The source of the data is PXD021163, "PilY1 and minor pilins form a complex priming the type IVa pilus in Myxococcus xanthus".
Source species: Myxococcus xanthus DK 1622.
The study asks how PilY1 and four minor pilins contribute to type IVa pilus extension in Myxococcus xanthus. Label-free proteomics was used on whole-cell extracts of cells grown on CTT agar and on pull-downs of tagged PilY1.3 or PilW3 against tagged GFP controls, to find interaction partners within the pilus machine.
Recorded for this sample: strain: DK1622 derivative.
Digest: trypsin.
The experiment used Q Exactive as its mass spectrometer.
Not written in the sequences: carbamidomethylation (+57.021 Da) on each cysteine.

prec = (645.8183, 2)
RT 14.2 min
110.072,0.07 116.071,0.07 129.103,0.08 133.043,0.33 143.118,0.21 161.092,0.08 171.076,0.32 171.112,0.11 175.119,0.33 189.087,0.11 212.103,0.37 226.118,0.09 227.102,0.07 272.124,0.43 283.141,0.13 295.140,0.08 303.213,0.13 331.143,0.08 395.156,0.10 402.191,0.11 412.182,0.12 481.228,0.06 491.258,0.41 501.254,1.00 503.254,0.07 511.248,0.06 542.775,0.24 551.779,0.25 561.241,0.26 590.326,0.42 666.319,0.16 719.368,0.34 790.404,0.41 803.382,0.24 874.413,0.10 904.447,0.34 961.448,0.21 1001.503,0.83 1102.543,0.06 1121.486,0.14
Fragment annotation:
161.09	a2
171.08	b2-18
175.12	y1
189.09	b2
212.10	internal PN
272.12	b3-18
283.14	internal PNA
412.18	internal PNAE
491.26	y5
501.25	y10(2+)
511.25	internal PNAEV
542.78	y11-18(2+)
551.78	y11(2+)
590.33	y6
719.37	y7
790.40	y8
904.45	y9
1001.50	y10
1102.54	y11
Best match: STTPNAEVGSATR (0.99)
Modified residues: none
Chemical formula: C51H87N17O22
Bond coverage: 8 of 12
Protein match: Penicillin acylase family protein (MXAN_2906, Q1D8A6)
Location: 724-736
Another precursor seems to contribute: GLCSAHYQAER/2 at m/z 646.30, with b2 171.11, b3 331.14, y4 503.25, y5 666.32, y6 803.38, y7 874.41, y8 961.45, y9 1121.49